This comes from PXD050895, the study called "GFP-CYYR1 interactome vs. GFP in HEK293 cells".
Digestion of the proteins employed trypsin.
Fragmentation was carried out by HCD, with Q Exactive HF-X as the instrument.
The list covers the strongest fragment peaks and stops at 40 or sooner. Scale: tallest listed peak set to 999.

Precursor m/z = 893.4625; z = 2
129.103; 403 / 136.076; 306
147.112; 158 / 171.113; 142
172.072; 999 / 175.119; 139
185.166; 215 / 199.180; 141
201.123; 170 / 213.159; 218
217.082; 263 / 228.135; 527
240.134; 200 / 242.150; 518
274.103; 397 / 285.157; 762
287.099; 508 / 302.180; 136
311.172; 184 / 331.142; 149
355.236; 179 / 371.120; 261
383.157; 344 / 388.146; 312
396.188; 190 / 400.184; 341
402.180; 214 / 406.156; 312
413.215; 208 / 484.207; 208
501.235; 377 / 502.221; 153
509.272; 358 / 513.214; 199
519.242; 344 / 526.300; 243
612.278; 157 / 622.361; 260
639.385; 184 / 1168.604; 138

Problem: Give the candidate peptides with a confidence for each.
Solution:
1. GNLQLLQNCLAVLNGDT 99%

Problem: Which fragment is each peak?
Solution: 171.113 = int. AV, 172.072 = b2, 185.166 = int. VL-CO, 213.159 = int. VL, 217.082 = y2-H2O, 228.135 = int. NL, 242.150 = int. LQ, 274.103 = y3-H2O, 285.157 = b3, 287.099 = int. NGD, 331.142 = int. NCL, 355.236 = int. LQL, 388.146 = y4-H2O, 396.188 = b4-NH3, 400.184 = int. LNGD, 402.180 = int. NCLA, 406.156 = y4, 413.215 = b4, 501.235 = y5-H2O, 502.221 = y5-NH3, 509.272 = b5-NH3, 519.242 = y5, 526.300 = b5, 622.361 = b6-NH3, 639.385 = b6

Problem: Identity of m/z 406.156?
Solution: The peak at m/z 406.156 belongs to y4, i.e. the last 4 residues (NGDT), charge 1+.

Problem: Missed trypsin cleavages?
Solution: No.